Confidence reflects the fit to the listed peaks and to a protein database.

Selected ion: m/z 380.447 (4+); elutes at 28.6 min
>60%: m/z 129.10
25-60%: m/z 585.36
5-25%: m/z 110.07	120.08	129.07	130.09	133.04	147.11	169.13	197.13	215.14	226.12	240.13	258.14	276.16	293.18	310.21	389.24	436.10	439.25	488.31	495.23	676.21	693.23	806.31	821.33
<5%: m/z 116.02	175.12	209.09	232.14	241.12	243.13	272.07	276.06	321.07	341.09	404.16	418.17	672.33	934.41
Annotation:
y1-H2O: 129.10
y1-NH3: 130.09
immonium C(cam): 133.04
y1: 147.11
y2-H2O: 258.14
y2: 276.16
y5 2+: 293.18
PVL internal: 310.21
y3: 389.24
C(+57.02)DK internal: 404.16
KEC(+57.02) internal: 418.17
C(+57.02)C(+57.02)D internal: 436.10
PVLE internal: 439.25
y4: 488.31
y5: 585.36
b6: 806.31
b7: 934.41
Suggested sequence: LKEC(+57.02)C(+57.02)DKPVLEK 99%
Monoisotopic mass: 1517.7582 Da
Share of listed intensity explained: 64%
Backbone bonds with an ion: 6 of 11
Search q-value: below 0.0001
Observed mass: 1517.759 Da
Order not shown by the fragments: L1-D6

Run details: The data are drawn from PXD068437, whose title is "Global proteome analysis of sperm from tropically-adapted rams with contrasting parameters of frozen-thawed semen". The sample was taken from Ovis aries. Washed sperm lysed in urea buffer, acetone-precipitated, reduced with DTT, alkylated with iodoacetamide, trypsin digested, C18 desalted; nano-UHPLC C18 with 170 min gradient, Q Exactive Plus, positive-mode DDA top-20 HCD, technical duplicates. Proteins were proteolysed with trypsin. Data acquired on Q Exactive Plus.